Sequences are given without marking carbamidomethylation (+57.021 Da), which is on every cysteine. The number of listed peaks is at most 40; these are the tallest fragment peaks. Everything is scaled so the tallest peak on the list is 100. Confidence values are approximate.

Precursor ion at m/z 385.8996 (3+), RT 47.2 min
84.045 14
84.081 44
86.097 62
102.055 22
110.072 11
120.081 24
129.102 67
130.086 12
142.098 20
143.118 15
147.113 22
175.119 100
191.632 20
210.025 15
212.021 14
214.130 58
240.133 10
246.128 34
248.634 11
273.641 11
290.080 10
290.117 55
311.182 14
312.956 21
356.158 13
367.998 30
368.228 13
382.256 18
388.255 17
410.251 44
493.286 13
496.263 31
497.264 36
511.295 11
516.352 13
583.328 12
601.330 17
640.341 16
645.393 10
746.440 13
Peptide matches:
1) RGPVTEKLQK (prob. 99%)
Calculated mass: 1154.6772 Da
From protein: Branched-chain-amino-acid aminotransferase (ilvE, O86428)
Position in protein: 277-286
Protein's organism: Pseudomonas aeruginosa
Measured neutral mass: 1154.677 Da
Order not shown by the fragments: R1-G2, L8-Q9
Fragment annotation:
84.045 14 E-H2O immonium
84.081 44 K-NH3 immonium
86.097 62 L/I immonium
102.055 22 E immonium
110.072 11 ?
120.081 24 ?
129.102 67 y1-H2O
130.086 12 y1-NH3
142.098 20 ?
143.118 15 ?
147.113 22 y1
175.119 100 ?
191.632 20 ?
210.025 15 ?
212.021 14 ?
214.130 58 b2
240.133 10 ?
246.128 34 ?
248.634 11 ?
273.641 11 ?
290.080 10 ?
290.117 55 ?
311.182 14 b3
312.956 21 ?
356.158 13 ?
367.998 30 ?
368.228 13 ?
382.256 18 a4
388.255 17 y3
410.251 44 b4
493.286 13 b5-H2O
496.263 31 ?
497.264 36 ?
511.295 11 b5
516.352 13 y4
583.328 12 ?
601.330 17 ?
640.341 16 b6
645.393 10 y5
746.440 13 y6

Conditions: The sample originates from Pseudomonas aeruginosa PAO1. Sample conditions: strain: PAO1; material: cell lysate; medium: iron-starvation medium. The proteins were cleaved with trypsin. The peptides were measured on Q Exactive.